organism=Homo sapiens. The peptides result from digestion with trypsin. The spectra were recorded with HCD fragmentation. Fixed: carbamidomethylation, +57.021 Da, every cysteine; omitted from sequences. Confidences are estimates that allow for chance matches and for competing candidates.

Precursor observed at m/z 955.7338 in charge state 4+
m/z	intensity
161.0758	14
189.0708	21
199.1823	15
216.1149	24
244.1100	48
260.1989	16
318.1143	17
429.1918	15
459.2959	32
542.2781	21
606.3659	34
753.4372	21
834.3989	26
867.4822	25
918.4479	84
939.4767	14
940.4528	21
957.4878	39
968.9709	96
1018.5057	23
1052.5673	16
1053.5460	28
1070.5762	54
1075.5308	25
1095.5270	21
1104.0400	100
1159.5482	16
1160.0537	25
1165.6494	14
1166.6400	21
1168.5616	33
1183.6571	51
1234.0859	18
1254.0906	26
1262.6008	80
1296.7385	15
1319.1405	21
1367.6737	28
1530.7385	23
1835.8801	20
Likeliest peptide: GWGQLTSNLLLIGMEGNVTPAHYDEQQNFFAQIK
Confidence: 0.99
Runners-up: none in contention
Modified residues: none
Formula: C172H259N45O52S
Precursor mass error: +8.7 ppm
Intensity explained: 99%
From protein: Hypoxia-inducible factor 1-alpha inhibitor (HIF1AN, Q9NWT6)
Protein positions: 178-211
Organism: Homo sapiens
Residues the ladder does not order: G1-W2, G3-Q4, T6-L9, P20-A21, D24-Q27, A31-Q32, I33-K34
Fragment assignments:
161.0758 int(GM-CO)
189.0708 int(GM)
216.1149 a2
244.1100 b2
260.1989 y2
318.1143 int(GME)
429.1918 b4
459.2959 y4
542.2781 b5
606.3659 y5
753.4372 y6
834.3989 y13^2+
867.4822 y7
918.4479 y15^2+
939.4767 b9-H2O
940.4528 b9-NH3
957.4878 b9
968.9709 y16^2+
1018.5057 y17^2+
1052.5673 b10-H2O
1053.5460 b10-NH3
1070.5762 b10
1075.5308 y18^2+
1095.5270 y19-NH3^2+
1104.0400 y19^2+
1159.5482 y20-H2O^2+
1160.0537 y20-NH3^2+
1165.6494 b11-H2O
1166.6400 b11-NH3
1168.5616 y20^2+
1183.6571 b11
1234.0859 y21^2+
1254.0906 y22-NH3^2+
1262.6008 y22^2+
1296.7385 b12
1319.1405 y23^2+
1367.6737 y11
1530.7385 y12
1835.8801 y15